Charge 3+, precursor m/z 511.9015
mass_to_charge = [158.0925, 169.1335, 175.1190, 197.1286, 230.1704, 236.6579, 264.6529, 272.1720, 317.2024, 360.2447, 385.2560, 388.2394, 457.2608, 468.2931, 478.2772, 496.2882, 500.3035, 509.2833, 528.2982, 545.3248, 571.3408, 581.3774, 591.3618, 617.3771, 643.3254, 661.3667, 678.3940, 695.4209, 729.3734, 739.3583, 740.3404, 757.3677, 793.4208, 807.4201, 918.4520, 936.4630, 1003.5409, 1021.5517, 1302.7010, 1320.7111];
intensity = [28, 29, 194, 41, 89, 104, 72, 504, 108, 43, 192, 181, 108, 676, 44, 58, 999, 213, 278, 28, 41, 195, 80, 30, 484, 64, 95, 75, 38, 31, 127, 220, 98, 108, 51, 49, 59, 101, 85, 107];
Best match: (tmt)-SAS(ph)ADNLT(ph)LPR
Chance of being right: 99%
Next best: none
Precursor mass error: -0.9 ppm
Share of listed intensity explained: 55%
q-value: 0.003
Protein: Cyclin-Y (CCNY, Q8ND76)
Protein positions: 324-334
Precursor neutral mass: 1532.683 Da
Order not shown by the fragments: S3-T8
Fragment ions: 158.0925: y1-NH3 | 175.1190: y1 | 230.1704: cleaved tag | 272.1720: y2 | 317.2024: b1 | 360.2447: a2 | 385.2560: y3 | 388.2394: b2 | 457.2608: b3-H3PO4 | 468.2931: y4-H3PO4 | 528.2982: b4-H3PO4 | 581.3774: y5-H3PO4 | 643.3254: b5-H3PO4 | 695.4209: y6-H3PO4 | 757.3677: b6-H3PO4

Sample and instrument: Material from Homo sapiens was analysed. Experimental condition: strain: SPC2 induced pluripotent stem cell line; material: iPSC-derived alveolar epithelial type 2 cells; time: day 113 of differentiation; medium: CK+DCI medium, 3D Matrigel alveolospheres. Protease used: trypsin. The mass spectrometer used for acquisition was Q Exactive HF-X. These are deconvoluted peaks, so an ion of higher charge, the precursor included, can appear at its 1+ m/z.